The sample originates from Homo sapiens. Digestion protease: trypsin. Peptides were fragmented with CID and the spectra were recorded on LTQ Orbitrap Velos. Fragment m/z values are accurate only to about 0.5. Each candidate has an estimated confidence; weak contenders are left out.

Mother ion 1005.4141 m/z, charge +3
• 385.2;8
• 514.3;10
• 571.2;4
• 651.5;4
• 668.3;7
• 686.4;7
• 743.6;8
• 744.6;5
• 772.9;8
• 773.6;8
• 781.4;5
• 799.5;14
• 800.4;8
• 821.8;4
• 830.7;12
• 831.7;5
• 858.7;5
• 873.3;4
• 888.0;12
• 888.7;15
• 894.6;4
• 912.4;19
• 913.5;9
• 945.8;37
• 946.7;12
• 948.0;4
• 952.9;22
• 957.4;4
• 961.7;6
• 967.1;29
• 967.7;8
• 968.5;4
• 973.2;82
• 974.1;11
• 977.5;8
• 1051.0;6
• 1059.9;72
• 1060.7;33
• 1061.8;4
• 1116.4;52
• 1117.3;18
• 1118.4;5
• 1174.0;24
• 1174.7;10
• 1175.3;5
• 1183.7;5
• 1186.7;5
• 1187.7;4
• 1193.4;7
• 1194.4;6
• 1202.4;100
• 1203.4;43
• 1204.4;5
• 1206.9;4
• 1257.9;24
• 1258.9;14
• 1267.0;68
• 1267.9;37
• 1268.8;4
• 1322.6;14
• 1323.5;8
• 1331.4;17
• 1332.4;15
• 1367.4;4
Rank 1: DS(ph)AEEGDLLDDDDNEDRGDDQLELIK
P(correct): 99%
Runners-up: none
Error: +0.2 ppm
Source protein: Heterogeneous nuclear ribonucleoproteins C1/C2 (HNRNPC, P07910)
Residues: 259-284
Neutral mass: 3013.220 Da
Order not shown by the fragments: S2-A3, L9-D10, N14-E15, R17-D19, D20-K26
Labelled peaks: 858.7 -> y7+, 1186.7 -> y10+, 651.5 -> y11++, 772.9 -> y13++, 830.7 -> y14++, 945.8 -> y16++, 1059.9 -> y18++, 1116.4 -> y19++, 1174.0 -> y20++, 1202.4 -> y21++, 1267.0 -> y22++, 1331.4 -> y23++, 967.1 -> y25+++, 385.2 -> b4-H3PO4+, 571.2 -> b6-H3PO4+, 799.5 -> b8-H3PO4+, 912.4 -> b9-H3PO4+, 514.3 -> b5-H3PO4+ or b10-H3PO4++, 888.0 -> y15++ or y23+++, 973.2 -> precursor-H3PO4+++, 800.4 -> b8-H3PO4+ iso1, 913.5 -> b9-H3PO4+ iso1, 1187.7 -> y10+ iso1